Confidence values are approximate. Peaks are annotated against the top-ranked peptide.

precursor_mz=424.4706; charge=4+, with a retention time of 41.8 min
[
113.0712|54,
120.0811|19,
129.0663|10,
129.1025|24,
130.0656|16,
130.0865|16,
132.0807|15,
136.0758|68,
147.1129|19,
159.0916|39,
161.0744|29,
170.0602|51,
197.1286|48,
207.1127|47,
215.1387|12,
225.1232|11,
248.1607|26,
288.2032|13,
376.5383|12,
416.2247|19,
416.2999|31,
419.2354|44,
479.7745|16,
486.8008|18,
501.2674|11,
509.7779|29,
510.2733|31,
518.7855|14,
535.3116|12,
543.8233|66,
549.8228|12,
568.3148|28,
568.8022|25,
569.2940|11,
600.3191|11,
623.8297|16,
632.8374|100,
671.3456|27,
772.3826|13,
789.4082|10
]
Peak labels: 129.10 y1-18, 130.09 y1-17, 136.08 Imm-Y, 147.11 y1, 215.14 a2, 225.12 b2-18, 416.30 y3, 568.31 y9^2, 623.83 y10-18^2, 632.84 y10^2
Top hit: ELGMEERPYSSRLK
Reliability: 90%
Close rivals: none
Modified residues: none
Formula: C72H119N21O24S
Calculated monoisotopic mass: 1693.8458 Da
Backbone bonds with an ion: 4 of 13
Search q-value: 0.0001
Organism: Mus musculus
Stretches of unproven order: E1-M4, E6-S11, R12-L13

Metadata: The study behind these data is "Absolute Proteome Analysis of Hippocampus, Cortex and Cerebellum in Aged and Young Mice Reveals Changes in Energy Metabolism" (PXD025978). The sample material stems from Mus musculus. Recorded for this sample: strain: C57BL/10J; extract: SDS lysate, MED FASP LysC and trypsin digest. Digest: trypsin. Fragment spectra were generated by HCD and measured on Q Exactive HF.